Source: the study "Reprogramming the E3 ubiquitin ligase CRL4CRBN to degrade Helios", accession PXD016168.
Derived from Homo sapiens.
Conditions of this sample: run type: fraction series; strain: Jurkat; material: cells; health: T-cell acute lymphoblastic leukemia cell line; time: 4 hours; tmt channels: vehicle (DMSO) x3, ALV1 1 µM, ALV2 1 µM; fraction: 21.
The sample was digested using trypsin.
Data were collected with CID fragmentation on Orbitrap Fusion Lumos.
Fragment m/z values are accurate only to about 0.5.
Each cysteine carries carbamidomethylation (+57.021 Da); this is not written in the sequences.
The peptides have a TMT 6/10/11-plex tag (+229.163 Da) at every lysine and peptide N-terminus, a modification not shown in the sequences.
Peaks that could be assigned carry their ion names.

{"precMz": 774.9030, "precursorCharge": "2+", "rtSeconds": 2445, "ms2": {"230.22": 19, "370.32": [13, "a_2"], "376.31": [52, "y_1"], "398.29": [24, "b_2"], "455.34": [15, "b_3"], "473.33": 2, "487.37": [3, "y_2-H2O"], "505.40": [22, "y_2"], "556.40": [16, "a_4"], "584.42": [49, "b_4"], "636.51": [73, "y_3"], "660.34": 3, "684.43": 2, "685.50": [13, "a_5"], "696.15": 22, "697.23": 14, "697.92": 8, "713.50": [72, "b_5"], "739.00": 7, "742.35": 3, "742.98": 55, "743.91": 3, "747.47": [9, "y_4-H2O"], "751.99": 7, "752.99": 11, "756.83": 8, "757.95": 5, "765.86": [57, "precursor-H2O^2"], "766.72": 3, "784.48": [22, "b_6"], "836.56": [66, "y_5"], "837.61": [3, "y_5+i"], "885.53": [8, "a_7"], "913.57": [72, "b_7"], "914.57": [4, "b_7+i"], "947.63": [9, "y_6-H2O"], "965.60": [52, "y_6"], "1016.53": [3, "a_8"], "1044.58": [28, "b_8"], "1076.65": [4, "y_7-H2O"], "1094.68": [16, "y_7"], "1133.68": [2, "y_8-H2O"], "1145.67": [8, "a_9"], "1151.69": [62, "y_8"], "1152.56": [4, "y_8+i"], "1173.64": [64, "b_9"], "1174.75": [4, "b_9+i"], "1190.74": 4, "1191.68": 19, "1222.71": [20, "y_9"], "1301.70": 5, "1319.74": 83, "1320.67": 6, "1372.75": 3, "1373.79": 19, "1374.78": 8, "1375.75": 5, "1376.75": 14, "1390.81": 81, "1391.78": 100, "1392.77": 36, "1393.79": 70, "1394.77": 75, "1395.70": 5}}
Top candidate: PAGEEAEMEK (prob. 99%)
Elemental formula: C60[13C]8H111N13[15N]2O23S
Theoretical neutral mass: 1547.7907 Da
Precursor mass error: +0.5 ppm
Backbone bonds with an ion: 9 of 9
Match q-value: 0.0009
Neutral mass: 1547.791 Da
Order not shown by the fragments: none